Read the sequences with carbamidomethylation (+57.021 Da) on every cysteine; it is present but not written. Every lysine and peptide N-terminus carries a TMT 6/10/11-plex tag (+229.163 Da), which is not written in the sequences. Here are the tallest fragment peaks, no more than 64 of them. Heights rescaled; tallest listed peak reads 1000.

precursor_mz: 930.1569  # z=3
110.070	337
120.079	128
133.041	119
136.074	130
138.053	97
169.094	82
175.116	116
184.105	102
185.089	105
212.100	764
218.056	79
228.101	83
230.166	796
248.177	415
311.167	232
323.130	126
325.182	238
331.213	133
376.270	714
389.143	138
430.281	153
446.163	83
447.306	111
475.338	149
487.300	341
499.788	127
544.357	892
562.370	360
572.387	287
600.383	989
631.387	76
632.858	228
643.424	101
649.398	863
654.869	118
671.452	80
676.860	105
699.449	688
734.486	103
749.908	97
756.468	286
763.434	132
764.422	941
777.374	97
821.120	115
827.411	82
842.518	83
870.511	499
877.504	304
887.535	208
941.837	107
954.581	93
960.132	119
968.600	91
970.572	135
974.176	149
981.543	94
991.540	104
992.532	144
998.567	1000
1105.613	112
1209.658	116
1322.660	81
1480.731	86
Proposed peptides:
- TVGIVGNQPNVASGCLDIN(deam)SSVK: secure, 98%
Modified residues: deamidation on N19 | Chemical formula: C113[13C]8H204N30[15N]2O40S | Theoretical neutral mass: 2787.4842 Da | Share of listed intensity explained: 74% | Bonds covered: 19 of 22 | Protein: Propionyl-CoA carboxylase beta chain, mitochondrial (Pccb, Q99MN9) | Residues: 353-375 | Protein's organism: Mus musculus | Precursor neutral mass: 2787.449 Da
What each peak is: 133.04: imm(C(cam)), 184.11: internal-PN-CO, 212.10: internal-PN, 218.06: internal-GC, 230.17: cleaved tag, 311.17: internal-PNV, 331.21: b1, 376.27: y1, 389.14: internal-CLD, 430.28: b2, 446.16: internal-GCLD, 475.34: y2, 487.30: b3, 544.36: y3-H2O, 562.37: y3, 572.39: a4, 600.38: b4, 631.39: y4-H2O, 649.40: y4, 671.45: a5, 699.45: b5, 756.47: b6, 764.42: y5, 842.52: a7, 870.51: b7, 877.50: y6, 970.57: a8, 981.54: b8-NH3, 992.53: y7, 998.57: b8, 1105.61: y8, 1209.66: b10, 1322.66: y10, 1480.73: y12

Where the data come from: This sample is of Mus musculus origin. Proteolysis was carried out with trypsin. Instrument = Orbitrap Exploris 240; fragmentation = HCD.